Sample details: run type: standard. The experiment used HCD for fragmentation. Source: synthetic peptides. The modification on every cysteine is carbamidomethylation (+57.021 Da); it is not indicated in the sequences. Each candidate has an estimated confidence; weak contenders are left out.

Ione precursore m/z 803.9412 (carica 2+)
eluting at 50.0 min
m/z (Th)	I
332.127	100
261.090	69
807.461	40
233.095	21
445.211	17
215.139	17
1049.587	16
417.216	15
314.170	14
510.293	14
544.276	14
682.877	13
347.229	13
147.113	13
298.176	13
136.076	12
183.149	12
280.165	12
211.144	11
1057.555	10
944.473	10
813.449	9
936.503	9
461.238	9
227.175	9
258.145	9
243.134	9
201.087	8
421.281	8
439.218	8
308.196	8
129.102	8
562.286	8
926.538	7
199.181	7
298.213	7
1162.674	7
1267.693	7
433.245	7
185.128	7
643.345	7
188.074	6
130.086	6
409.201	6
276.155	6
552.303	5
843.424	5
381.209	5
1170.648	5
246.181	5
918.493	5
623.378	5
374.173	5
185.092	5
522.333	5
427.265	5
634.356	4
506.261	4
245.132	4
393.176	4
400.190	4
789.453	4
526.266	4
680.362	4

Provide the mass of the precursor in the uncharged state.
The m/z less the proton mass (1.00728), all multiplied by 2, is 1605.868 Da.

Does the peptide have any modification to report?
No.

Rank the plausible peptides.
MEALILEPSLYTVK, probability 0.99

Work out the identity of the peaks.
| m/z | ion |
|---|---|
| 129.10 | y1-H2O |
| 130.09 | y1-NH3 |
| 136.08 | Imm-Y |
| 147.11 | y1 |
| 185.09 | int. PS |
| 185.13 | int. AL |
| 199.18 | int. LI-CO |
| 201.09 | int. EA |
| 215.14 | int. LE-CO |
| 227.18 | int. LI |
| 233.10 | a2 |
| 243.13 | int. LE |
| 246.18 | y2 |
| 261.09 | b2 |
| 280.17 | int. PSL-H2O |
| 298.18 | int. PSL |
| 298.21 | int. ALI |
| 314.17 | int. EAL |
| 332.13 | b3 |
| 347.23 | y3 |
| 417.22 | a4 |
| 445.21 | b4 |
| 461.24 | int. PSLY |
| 510.29 | y4 |
| 562.29 | int. PSLYT |
| 623.38 | y5 |
| 789.45 | y7-H2O |
| 807.46 | y7 |
| 918.49 | y8-H2O |
| 936.50 | y8 |
| 1049.59 | y9 |
| 1162.67 | y10 |

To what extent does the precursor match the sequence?
The calculated value is m/z 803.9417, and the resulting error is -0.6 ppm.